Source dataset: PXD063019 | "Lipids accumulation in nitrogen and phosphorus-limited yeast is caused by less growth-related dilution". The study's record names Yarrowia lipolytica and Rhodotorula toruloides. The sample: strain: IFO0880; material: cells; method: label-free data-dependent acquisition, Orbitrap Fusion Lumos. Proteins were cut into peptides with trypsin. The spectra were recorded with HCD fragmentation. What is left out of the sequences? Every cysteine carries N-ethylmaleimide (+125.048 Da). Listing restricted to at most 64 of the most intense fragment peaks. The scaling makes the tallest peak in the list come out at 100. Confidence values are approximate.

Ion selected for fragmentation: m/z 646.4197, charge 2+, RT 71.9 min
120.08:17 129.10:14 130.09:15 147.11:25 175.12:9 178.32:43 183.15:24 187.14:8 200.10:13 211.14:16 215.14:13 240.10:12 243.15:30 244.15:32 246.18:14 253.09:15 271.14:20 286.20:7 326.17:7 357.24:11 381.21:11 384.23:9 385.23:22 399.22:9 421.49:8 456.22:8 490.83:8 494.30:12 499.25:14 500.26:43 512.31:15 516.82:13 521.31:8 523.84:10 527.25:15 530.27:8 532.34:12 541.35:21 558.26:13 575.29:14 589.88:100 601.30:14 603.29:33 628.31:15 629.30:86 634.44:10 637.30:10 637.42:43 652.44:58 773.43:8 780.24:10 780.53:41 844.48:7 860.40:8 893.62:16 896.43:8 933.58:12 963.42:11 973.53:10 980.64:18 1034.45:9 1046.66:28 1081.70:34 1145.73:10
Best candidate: LPTSIKPPVLVK
Assignment confidence: almost certain, 99%
Modifications: none | Calculated monoisotopic mass: 1290.8275 Da | Error: -2.1 ppm | Explained intensity: 47% | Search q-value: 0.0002 | Measured neutral mass: 1290.825 Da | Termini: one end was not made by the enzyme | Order not shown by the fragments: P7-V9
Assigned peaks:
120.08 17 unassigned
129.10 14 y1-H2O
130.09 15 y1-NH3
147.11 25 y1
175.12 9 unassigned
178.32 43 unassigned
183.15 24 a2
187.14 8 unassigned
200.10 13 unassigned
211.14 16 b2
215.14 13 unassigned
240.10 12 unassigned
243.15 30 unassigned
244.15 32 unassigned
246.18 14 y2
253.09 15 unassigned
271.14 20 unassigned
286.20 7 unassigned
326.17 7 unassigned
357.24 11 unassigned
381.21 11 b4-H2O
384.23 9 unassigned
385.23 22 unassigned
399.22 9 b4
421.49 8 unassigned
456.22 8 unassigned
490.83 8 y9^2
494.30 12 b5-H2O
499.25 14 unassigned
500.26 43 unassigned
512.31 15 b5
516.82 13 unassigned
521.31 8 unassigned
523.84 10 b10^2
527.25 15 unassigned
530.27 8 unassigned
532.34 12 y10-H2O^2
541.35 21 y10^2
558.26 13 unassigned
575.29 14 unassigned
589.88 100 y11^2
601.30 14 unassigned
603.29 33 unassigned
628.31 15 unassigned
629.30 86 unassigned
634.44 10 unassigned
637.30 10 unassigned
637.42 43 p-H2O^2
652.44 58 y6
773.43 8 unassigned
780.24 10 unassigned
780.53 41 y7
844.48 7 unassigned
860.40 8 unassigned
893.62 16 y8
896.43 8 unassigned
933.58 12 b9
963.42 11 unassigned
973.53 10 unassigned
980.64 18 y9
1034.45 9 unassigned
1046.66 28 b10
1081.70 34 y10
1145.73 10 b11